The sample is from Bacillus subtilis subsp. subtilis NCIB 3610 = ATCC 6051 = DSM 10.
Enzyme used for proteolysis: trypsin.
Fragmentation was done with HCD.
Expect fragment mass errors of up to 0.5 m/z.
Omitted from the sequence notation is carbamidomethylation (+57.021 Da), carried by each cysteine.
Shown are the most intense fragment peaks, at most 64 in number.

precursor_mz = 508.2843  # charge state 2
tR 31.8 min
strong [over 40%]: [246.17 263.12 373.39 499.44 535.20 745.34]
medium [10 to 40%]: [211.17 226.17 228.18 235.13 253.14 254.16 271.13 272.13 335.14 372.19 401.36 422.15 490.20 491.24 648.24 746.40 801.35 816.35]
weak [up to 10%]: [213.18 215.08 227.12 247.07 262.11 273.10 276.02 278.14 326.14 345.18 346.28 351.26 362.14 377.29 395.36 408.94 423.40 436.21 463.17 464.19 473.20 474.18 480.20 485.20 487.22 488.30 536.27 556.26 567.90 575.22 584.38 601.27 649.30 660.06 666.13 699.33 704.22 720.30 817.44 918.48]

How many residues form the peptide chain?
10 amino acid residues.

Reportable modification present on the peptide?
No modification to report.

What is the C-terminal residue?
K = lysine.

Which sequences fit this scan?
QAAPIISGMK
Confidence: 99%

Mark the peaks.
499.44 = p-H2O 2+ | 373.39 = y7 2+ | 745.34 = y7 | 535.20 = y5 | 422.15 = y4 | 816.35 = y8 | 746.40 = y7 13C | 253.14 = b3-H2O | 648.24 = y6 | 271.13 = b3 | 335.14 = y3 | 463.17 = b5-H2O | 817.44 = y8 13C | 536.27 = y5 13C | 720.30 = b8-H2O | 649.30 = y6 13C | 278.14 = y2